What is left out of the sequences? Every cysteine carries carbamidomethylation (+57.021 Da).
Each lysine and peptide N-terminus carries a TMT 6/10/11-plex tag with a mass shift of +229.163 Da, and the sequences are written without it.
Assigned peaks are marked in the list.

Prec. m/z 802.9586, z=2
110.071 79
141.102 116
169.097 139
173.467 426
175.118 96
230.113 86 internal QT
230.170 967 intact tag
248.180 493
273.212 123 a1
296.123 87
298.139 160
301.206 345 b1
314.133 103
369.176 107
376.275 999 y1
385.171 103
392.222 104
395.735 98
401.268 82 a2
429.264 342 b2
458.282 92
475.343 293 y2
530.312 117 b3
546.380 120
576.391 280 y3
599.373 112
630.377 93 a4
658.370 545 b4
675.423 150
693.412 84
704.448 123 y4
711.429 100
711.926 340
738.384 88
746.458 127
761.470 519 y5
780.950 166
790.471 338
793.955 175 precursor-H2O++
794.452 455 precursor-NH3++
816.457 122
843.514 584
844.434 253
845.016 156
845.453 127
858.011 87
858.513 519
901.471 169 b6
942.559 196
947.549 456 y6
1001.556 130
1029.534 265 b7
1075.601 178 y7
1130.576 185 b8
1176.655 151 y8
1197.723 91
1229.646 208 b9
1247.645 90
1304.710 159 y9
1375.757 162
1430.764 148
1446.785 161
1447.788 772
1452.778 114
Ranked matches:
  AQTQWGQTVK - very high, 99%
PTMs: only the fixed ones | Elemental formula: C66[13C]8H119N17[15N]2O20 | Calculated mass: 1603.9088 Da | Intensity explained: 49% | Cleavages seen: 9 of 9 | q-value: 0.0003 | Source protein: Glucoamylase (CTHT_0002240, G0RZA2) | Position in protein: 573-582 | Precursor neutral mass: 1603.903 Da | Order not shown by the fragments: none

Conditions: Species: Thermochaetoides thermophila. Experimental condition: strain: CGMCC 3.17990; material: mycelium; medium: CCM medium; time: 3 days growth; temperature: 30, 50 and 55 °C mixed in one TMT set; fraction: 18. The protease used was trypsin. Fragmentation was carried out by HCD, with Q Exactive Plus as the instrument.